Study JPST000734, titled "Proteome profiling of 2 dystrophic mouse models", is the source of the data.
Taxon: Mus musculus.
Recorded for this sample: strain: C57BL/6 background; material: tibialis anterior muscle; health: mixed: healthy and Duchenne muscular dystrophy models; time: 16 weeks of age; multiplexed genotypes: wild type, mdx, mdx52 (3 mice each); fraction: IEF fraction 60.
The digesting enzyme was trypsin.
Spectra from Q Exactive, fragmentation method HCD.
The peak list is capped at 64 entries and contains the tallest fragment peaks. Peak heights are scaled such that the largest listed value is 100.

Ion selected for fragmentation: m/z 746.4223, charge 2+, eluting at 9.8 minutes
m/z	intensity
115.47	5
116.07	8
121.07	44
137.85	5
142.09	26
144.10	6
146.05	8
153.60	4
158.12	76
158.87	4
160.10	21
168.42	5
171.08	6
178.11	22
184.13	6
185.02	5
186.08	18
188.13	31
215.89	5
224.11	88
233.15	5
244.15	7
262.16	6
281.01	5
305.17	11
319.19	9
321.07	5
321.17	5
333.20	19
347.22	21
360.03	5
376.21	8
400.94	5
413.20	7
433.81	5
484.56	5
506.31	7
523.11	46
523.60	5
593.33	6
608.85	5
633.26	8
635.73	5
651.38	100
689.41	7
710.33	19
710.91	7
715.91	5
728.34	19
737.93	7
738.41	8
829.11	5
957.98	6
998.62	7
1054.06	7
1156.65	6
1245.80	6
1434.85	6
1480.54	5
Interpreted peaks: none
Potential peptides: none found
Neutral mass: 1490.830 Da